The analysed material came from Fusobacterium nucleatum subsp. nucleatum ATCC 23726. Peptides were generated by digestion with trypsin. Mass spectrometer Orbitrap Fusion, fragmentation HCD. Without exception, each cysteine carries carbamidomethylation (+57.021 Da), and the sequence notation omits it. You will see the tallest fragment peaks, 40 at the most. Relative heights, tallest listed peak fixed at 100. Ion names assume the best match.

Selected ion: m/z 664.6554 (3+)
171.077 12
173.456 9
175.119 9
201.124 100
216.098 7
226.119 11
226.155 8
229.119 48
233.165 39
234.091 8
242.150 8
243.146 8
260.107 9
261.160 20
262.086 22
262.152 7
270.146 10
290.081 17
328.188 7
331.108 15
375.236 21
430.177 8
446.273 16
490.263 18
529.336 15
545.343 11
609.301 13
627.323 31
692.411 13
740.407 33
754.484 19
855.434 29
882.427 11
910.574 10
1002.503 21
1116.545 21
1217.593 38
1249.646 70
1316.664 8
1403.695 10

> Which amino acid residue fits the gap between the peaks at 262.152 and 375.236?
The gap amounts to 113.084; the matching residue is leucine or isoleucine (L/I) at residue mass 113.084.

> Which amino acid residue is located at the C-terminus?
R = arginine.

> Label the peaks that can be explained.
175.119 → y1 +R
262.152 → y2 +S
375.236 → y3 +I
490.263 → y4 +D
627.323 → y5 +H
740.407 → y6 +I
855.434 → y7 +D
1002.503 → y8 +F
1116.545 → y9 +N
1217.593 → y10 +T
609.301 → y10++
1316.664 → y11 +V
1403.695 → y12 +S
882.427 → y15++ +VCT
229.119 → b2 +DI
328.188 → b3 +V
201.124 → a2
216.098 → internal-TN
234.091 → internal-CT-CO
260.107 → internal-VC
262.086 → internal-CT

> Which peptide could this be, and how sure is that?
1) DIVCTSVTNFDIHDISR, confident

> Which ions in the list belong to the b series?
b2 and b3.